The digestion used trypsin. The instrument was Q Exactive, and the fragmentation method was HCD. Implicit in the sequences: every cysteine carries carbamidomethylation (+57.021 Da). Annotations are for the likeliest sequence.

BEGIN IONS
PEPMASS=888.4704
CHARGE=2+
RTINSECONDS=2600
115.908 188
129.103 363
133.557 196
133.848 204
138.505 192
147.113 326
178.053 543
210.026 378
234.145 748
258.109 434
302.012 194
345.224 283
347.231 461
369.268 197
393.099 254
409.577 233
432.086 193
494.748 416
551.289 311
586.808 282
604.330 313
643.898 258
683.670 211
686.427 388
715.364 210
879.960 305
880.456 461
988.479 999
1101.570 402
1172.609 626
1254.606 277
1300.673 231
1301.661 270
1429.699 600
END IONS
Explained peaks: b9+ (988.479), y2+ (234.145), b11+ (1172.609), b13+ (1429.699), y3+ (347.231), parent-NH3++ isotope (880.456), int. QE (258.109), b9++ (494.748), b10+ (1101.570), y1-H2O+ (129.103), y1+ (147.113), y5+ (604.330), b10++ (551.289), parent-NH3++ (879.960), b11++ (586.808), b12+ (1300.673), b13++ (715.364)
Proposed sequence: RVLCASTAELAQELSK - 99%
Mods: only the fixed ones; Formula: C74H130N22O26S; Precursor error: +0.9 ppm; Matched intensity: 63%; Bonds covered: 7 of 15; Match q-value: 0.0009; Observed mass: 1774.926 Da; Order taken from the database: R1-E9